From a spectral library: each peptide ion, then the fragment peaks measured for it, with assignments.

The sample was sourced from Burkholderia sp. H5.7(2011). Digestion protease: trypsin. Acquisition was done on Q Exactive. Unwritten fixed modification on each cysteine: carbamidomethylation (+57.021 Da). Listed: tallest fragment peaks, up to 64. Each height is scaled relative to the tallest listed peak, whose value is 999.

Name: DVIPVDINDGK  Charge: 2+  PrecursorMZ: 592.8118
84.045 35
84.081 130 K-NH3 immonium
86.097 999 L/I immonium
101.071 83
120.081 57
127.087 39
129.102 198 y1-H2O+
130.086 26 y1-NH3+
136.075 53
143.117 31
147.113 92 y1+
169.133 159 PV-CO internal
173.128 52
175.119 55
178.052 28
185.129 37
187.107 416 a2+
197.129 50 PV internal
200.103 40
201.124 88 DI-CO internal
204.134 53 y2+
207.958 132
207.982 64
210.024 36
215.103 499 b2+
229.118 164 DI internal
300.154 43
303.658 89
312.154 88 PVD internal
317.218 40
355.070 28
411.221 31
429.219 305 y8++
447.220 38
539.284 37 PVDIN internal
546.289 93 y5+
644.285 35 y6-NH3+
654.305 105 PVDIND internal
661.315 191 y6+
699.442 52
756.461 235
760.384 130 y7+
839.424 40 y8-H2O+
857.433 700 y8+
867.489 43
887.481 33
Reliability: 99%